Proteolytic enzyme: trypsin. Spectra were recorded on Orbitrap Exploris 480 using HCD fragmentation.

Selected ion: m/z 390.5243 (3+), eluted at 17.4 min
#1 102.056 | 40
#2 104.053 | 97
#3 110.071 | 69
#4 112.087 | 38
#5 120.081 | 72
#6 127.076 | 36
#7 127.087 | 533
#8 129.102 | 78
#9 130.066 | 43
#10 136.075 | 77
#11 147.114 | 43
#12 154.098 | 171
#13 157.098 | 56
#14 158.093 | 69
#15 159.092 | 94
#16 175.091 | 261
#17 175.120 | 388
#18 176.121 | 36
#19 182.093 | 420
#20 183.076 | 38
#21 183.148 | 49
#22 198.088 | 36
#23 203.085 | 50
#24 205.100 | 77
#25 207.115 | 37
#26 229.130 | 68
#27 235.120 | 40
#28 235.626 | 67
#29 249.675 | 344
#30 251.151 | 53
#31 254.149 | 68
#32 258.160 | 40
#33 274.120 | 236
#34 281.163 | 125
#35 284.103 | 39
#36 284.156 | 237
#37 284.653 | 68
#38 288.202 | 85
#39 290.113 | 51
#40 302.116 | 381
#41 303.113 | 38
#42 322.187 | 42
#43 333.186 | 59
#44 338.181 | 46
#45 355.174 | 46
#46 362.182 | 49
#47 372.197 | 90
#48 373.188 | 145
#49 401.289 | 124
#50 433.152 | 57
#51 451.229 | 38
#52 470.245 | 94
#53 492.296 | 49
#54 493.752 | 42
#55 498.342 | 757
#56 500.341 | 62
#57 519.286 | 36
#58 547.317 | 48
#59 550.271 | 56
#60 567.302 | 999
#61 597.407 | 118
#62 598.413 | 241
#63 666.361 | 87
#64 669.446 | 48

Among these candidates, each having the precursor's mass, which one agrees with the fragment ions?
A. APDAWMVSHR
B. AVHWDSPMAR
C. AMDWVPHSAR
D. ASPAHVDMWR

AMDWVPHSAR, candidate C.

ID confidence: confident
Annotated peaks:
* 104.05 = Imm-M
* 110.07 = Imm-H
* 112.09 = Imm-R-NH3
* 158.09 = y1-NH3
* 159.09 = Imm-W
* 175.09 = a2
* 175.12 = y1
* 203.09 = b2
* 229.13 = y2-NH3
* 235.63 = y4^2
* 284.16 = y5^2
* 290.11 = a3
* 333.19 = y3
* 433.15 = internal-MDW
* 470.25 = y4
* 550.27 = y5-NH3
* 567.30 = y5
* 666.36 = y6